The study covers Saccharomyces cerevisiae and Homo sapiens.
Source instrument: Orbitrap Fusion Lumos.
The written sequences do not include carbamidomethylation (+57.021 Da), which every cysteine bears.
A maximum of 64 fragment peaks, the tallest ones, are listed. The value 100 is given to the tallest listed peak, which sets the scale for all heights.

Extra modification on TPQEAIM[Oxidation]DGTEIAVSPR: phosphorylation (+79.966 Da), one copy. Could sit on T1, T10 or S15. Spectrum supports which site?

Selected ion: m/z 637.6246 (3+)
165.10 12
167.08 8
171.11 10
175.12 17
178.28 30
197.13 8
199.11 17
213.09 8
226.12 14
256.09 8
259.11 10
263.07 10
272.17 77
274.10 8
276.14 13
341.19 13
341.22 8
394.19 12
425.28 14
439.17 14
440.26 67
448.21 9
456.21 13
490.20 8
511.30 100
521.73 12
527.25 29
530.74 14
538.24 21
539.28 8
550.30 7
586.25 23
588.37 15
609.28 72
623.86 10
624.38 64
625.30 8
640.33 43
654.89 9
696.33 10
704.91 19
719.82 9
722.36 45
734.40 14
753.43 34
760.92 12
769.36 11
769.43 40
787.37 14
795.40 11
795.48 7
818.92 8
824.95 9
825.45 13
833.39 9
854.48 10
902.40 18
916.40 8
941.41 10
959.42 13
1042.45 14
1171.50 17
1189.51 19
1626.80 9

The modification is placed on S15, which gives TPQEAIM[Oxidation]DGTEIAVS[Phospho]PR. y4 at 538.24, y5 at 609.28 and y6 at 722.36: consistent with S15, not with T10. Fits S15, not T1: y5 at 609.28, b6 at 640.33 and y6 at 722.36.

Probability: 0.95
Fragment matches:
ion	m/z
a2	171.11
y1	175.12
b2	199.11
internal PQ	226.12
internal DGT-H2O	256.09
internal M[Oxidation]D	263.07
y2	272.17
internal DGT	274.10
y3-H3PO4	341.19
y3	439.17
y4-H3PO4	440.26
b4	456.21
y5-H3PO4	511.30
b5	527.25
y4	538.24
internal PQEAI	539.28
y5	609.28
y6-H3PO4	624.38
b6	640.33
y13-NH3++	719.82
y6	722.36
y7-H3PO4	753.43
b7-H2O	769.36
b7	787.37
y7-H2O	833.39
b8	902.40
b9-H2O	941.41
b9	959.42
b10-H2O	1042.45
b11-H2O	1171.50
b11	1189.51